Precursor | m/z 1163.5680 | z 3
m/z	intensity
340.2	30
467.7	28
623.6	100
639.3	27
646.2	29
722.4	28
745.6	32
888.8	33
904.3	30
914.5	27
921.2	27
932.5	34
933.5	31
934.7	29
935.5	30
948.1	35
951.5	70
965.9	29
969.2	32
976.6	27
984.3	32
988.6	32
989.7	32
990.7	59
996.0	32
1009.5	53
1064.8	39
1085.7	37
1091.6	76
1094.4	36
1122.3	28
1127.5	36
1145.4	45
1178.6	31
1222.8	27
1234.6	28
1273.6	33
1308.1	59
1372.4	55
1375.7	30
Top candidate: SVGDGETVEFDVVEGEK(+8)GAEAANVTGPGGVPVQGSK(+8)
Reliability: very likely, 90%
PTMs: a heavy SILAC label on K17 and a heavy SILAC label on K36 | Molecular formula: C135[13C]12H234N36[15N]4O57 | Precursor error: -3.0 ppm | Share of listed intensity explained: 28% | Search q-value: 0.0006 | From protein: Y-box-binding protein 1 (YBX1, P67809) | Protein's organism: Homo sapiens
Labelled peaks: 467.7 = y10++ | 623.6 = y6 | 646.2 = b7 | 722.4 = y7 | 745.6 = b8 | 990.7 = y11 | 1091.6 = y12 | 1127.5 = y24++ | 1234.6 = y26++

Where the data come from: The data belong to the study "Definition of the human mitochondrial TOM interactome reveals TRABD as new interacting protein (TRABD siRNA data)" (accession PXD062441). This sample is of Homo sapiens origin. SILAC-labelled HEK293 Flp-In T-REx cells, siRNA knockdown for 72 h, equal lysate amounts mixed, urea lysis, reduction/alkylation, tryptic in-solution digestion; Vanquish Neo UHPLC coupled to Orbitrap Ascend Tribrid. Recorded for this sample: strain: HEK293 Flp-In T-REx; material: whole cell lysate; medium: SILAC DMEM high glucose with 10% dialyzed FBS; time: 72 h after siRNA transfection; silac mix: TRABD siRNA versus non-targeting siRNA. Digestion was done with trypsin. MS/MS on Orbitrap Ascend, fragmentation by HCD. Expect fragment mass errors of up to 0.5 m/z.